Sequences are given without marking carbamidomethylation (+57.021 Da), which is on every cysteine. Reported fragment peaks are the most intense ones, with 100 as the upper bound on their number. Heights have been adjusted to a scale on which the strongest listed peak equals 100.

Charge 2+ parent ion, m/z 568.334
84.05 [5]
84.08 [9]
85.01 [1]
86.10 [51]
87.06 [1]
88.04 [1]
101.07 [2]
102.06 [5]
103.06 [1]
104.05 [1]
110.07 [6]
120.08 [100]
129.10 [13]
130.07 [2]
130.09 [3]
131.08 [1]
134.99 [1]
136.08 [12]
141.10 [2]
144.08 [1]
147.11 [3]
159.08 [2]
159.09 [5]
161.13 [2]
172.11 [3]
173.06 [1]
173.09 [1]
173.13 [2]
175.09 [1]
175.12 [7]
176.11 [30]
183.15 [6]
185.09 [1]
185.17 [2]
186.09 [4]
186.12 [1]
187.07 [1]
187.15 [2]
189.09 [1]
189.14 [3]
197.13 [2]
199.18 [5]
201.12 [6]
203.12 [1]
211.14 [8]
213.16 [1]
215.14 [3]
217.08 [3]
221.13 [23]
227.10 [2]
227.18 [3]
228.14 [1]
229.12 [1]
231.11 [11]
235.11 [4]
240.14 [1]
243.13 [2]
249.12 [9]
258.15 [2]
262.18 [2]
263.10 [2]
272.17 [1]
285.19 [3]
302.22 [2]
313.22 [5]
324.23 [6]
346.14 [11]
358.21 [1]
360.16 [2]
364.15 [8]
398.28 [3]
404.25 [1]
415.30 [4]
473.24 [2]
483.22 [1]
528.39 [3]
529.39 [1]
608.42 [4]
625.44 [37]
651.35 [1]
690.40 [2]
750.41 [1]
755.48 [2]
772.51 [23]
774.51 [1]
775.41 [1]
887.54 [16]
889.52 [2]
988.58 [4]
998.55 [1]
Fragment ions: y1 = 189.14; y2 = 302.22; y3 = 415.30; y4 = 528.39; y5 = 625.44; y5^2 = 313.22; y6 = 772.51; y7 = 887.54; y8 = 988.58; b2 = 249.12; b3 = 364.15; y1-NH3 = 172.11; y2-NH3 = 285.19; y3-NH3 = 398.28; y5-NH3 = 608.42; b2-H2O = 231.11; b3-H2O = 346.14; a2 = 221.13; int. PL-CO = 183.15; int. TD-CO = 189.09; int. LL-CO = 199.18; int. PL = 211.14; int. TD = 217.08; int. LL = 227.18; int. DF-CO = 235.11; int. DF = 263.10; int. PLL = 324.23; int. FPL = 358.21; int. DFP = 360.16; int. DFPL = 473.24; immonium L/I = 86.10; immonium D = 88.04; immonium F = 120.08
Candidate peptides:
* FTDFPLLIR[Methyl] [0.90]
Modifications: methylation on R9; Elemental formula: C56H86N12O13; Bond coverage: 8 of 8; Protein match: Nitrite oxidoreductase subunit A (narG, Q1PZD8); Position in protein: 380-388; Order not fixed by the main ion series: none

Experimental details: Species listed for the study: Candidatus Kuenenia stuttgartensis and Candidatus Brocadia sapporoensis. Experimental condition: material: enrichment culture biomass. Peptides were generated by digestion with trypsin. Run on Q Exactive, fragmented with HCD.